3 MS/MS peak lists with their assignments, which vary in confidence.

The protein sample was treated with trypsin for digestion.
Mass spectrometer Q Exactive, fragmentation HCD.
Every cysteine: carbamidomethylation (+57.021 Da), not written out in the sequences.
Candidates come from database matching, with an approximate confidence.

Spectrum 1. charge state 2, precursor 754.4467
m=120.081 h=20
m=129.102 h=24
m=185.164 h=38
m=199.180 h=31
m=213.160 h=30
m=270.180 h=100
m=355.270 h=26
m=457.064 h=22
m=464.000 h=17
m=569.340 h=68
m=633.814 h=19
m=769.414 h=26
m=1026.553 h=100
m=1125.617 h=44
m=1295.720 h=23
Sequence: IVGLVGSLAEPLSPR
Est. probability: 90%
Lower-ranked matches: none in contention
Matched intensity: 73%; Cleavages seen: 6 of 14; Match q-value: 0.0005
Annotated peaks: a2 185.164, b2 213.160, b3 270.180, y5 569.340, y7 769.414, y10 1026.553, y11 1125.617, y13 1295.720

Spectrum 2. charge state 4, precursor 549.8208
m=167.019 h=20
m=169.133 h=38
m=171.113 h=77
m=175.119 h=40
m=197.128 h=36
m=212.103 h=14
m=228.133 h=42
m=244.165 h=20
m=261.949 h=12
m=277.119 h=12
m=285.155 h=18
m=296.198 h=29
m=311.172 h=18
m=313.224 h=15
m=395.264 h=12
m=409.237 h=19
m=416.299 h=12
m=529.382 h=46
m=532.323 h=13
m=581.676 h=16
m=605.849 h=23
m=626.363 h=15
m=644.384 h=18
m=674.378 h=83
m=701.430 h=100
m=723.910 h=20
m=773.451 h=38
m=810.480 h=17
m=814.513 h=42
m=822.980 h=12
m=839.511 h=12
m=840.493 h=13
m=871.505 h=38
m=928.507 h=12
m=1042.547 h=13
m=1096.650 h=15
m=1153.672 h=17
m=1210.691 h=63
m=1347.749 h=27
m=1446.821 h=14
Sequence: AVGINPVVVHGGGPQIGDLLKR
Est. probability: 99%
Lower-ranked matches: none in contention
Matched intensity: 81%; Cleavages seen: 15 of 21; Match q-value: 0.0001
Annotated peaks: internal PV-CO 169.133, b2 171.113, y1 175.119, internal PV 197.128, internal NP 212.103, b3 228.133, internal GIN 285.155, internal PVV 296.198, internal NPV 311.172, internal PVVV 395.264, y3 416.299, y4 529.382, internal PVVVH 532.323, y12^2+ 605.849, y13^2+ 674.378, y6 701.430, y14^2+ 723.910, y15^2+ 773.451, y7 814.513, y16^2+ 822.980, y17^2+ 871.505, y10 1096.650, y11 1153.672, y12 1210.691, y13 1347.749, y14 1446.821

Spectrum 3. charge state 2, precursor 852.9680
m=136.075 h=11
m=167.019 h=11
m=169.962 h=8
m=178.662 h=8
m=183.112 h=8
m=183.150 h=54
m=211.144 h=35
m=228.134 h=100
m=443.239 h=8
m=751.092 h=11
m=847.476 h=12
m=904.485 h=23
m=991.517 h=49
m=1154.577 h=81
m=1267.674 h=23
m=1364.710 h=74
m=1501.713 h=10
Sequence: LNIPLYSGGLTSSQVR
Est. probability: 45%
Lower-ranked matches: LNIPIYSGGLTSSQVR (45%)
Annotated peaks, assuming the first: imm. Y 136.075, internal IP-CO 183.150, internal IP 211.144, b2 228.134, y8 847.476, y9 904.485, y10 991.517, y11 1154.577, y12 1267.674, y13 1364.710